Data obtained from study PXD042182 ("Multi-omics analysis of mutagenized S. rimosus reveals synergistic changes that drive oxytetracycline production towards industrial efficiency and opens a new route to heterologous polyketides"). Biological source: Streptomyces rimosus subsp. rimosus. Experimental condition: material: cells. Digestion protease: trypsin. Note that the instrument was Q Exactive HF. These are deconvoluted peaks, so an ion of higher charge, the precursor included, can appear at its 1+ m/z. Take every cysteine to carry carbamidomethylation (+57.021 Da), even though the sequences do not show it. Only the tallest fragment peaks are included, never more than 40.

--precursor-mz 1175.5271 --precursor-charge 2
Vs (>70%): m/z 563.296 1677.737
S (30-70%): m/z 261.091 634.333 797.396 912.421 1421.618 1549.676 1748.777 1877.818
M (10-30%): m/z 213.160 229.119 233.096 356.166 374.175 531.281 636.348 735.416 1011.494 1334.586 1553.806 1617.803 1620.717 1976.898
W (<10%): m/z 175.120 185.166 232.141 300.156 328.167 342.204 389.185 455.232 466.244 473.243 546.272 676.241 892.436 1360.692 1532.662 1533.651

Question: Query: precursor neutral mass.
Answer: 2349.040 Da, found by subtracting 1.00728 from the m/z and multiplying the difference by 2.

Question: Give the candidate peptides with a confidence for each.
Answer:
1. EMIVEAGAQSCYVDYAPSFGR 99%

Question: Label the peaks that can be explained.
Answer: y1 175.12, y2 232.14, y4 466.24, y5 563.30, y6 634.33, y7 797.40, y8 912.42, y9 1011.49, y11 1334.59, y12 1421.62, y13 1549.68, y14 1620.72, y15 1677.74, y16 1748.78, y17 1877.82, y18 1976.90, b2 261.09, b3 374.18, b4 473.24, y5-NH3 546.27, y13-NH3 1532.66, b3-H2O 356.17, b4-H2O 455.23, a2 233.10, internal IV-CO 185.17, internal IV 213.16, internal VE 229.12, internal VEA 300.16, internal IVE 342.20, internal PSFG 389.19

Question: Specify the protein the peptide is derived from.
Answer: Methionine aminopeptidase (map1, A0ABY3YWT7), residues 46 to 66.

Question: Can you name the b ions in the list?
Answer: b2, b3 and b4.

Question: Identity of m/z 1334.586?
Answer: mz=1334.586; ion=y11; description=the last 11 residues (CYVDYAPSFGR), charge 1+

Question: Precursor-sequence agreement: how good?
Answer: theoretical_mz=1175.5276; error=-0.4 ppm.